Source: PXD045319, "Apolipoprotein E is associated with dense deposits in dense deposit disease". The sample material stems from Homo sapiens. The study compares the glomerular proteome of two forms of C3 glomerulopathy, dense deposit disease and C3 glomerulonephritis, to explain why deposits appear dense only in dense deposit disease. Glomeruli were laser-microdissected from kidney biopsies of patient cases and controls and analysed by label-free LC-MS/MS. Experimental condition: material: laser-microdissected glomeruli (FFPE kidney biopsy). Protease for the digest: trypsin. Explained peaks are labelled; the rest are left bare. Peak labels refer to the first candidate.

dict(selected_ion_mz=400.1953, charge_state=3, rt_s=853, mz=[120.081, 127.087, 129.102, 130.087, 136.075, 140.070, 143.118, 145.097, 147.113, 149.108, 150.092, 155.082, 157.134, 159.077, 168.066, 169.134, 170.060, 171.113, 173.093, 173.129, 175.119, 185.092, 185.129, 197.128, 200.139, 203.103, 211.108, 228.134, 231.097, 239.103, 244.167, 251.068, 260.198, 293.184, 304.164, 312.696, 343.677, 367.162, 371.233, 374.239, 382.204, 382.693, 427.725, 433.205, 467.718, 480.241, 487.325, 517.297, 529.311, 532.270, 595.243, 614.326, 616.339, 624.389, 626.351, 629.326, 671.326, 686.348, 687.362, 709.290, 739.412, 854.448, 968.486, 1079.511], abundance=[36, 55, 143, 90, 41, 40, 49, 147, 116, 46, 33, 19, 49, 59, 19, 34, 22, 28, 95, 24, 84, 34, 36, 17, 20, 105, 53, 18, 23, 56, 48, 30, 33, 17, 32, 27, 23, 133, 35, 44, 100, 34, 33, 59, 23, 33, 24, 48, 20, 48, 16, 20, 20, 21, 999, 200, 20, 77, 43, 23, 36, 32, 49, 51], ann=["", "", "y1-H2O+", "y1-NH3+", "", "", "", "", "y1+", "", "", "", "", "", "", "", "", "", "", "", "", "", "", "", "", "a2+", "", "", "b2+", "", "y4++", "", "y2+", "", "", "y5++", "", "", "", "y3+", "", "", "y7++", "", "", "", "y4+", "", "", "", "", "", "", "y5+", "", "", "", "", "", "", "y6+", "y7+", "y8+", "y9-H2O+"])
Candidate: TENN[Deamidated]N[Deamidated]HINLK
Confidence: 0.95
PTMs: deamidation on N4 and deamidation on N5 | Calculated mass: 1197.5626 Da | Explained intensity: 22% | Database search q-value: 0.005 | Measured neutral mass: 1197.564 Da | Residues whose order the peaks leave open: T1-E2